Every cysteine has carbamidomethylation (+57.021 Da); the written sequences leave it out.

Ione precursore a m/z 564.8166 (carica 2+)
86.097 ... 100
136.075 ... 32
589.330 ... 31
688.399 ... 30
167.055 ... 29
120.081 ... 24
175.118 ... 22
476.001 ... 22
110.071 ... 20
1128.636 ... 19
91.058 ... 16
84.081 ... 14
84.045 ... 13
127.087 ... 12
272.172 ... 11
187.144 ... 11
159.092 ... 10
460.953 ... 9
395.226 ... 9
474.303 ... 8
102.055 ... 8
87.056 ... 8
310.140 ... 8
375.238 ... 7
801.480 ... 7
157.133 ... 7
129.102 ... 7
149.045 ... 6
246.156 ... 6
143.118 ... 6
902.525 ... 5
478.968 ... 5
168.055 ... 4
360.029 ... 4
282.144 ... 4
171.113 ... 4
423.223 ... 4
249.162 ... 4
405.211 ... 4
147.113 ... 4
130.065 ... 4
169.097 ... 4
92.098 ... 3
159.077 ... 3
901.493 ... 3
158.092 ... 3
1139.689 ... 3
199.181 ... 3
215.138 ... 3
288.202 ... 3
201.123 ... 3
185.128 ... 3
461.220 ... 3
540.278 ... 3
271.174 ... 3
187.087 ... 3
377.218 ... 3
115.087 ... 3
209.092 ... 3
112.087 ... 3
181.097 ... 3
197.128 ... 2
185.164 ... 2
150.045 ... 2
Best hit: EPTLVDVSIR (prob. 0.99)
Modifications: none
Intensity explained: 41%
Bond coverage: 8 of 9
Order not fixed by the main ion series: E1-P2
Assignments: 175.118 (y1), 288.202 (y2), 375.238 (y3), 474.303 (y4), 589.330 (y5), 688.399 (y6), 801.480 (y7), 902.525 (y8), 158.092 (y1-NH3), 271.174 (y2-NH3), 209.092 (b2-H2O), 310.140 (b3-H2O), 423.223 (b4-H2O), 102.055 (a1), 84.045 (immonium E-H2O), 86.097 (immonium L/I), 112.087 (immonium R-NH3)

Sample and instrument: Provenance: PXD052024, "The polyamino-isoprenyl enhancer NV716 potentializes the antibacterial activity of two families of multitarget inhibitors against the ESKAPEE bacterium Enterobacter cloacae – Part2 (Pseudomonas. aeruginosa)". This sample is of Pseudomonas aeruginosa BWHPSA046 origin. Digestion protease: trypsin. MS instrument: Q Exactive Plus. Processing: isotope clusters collapsed and converted to charge 1; other peaks left as measured.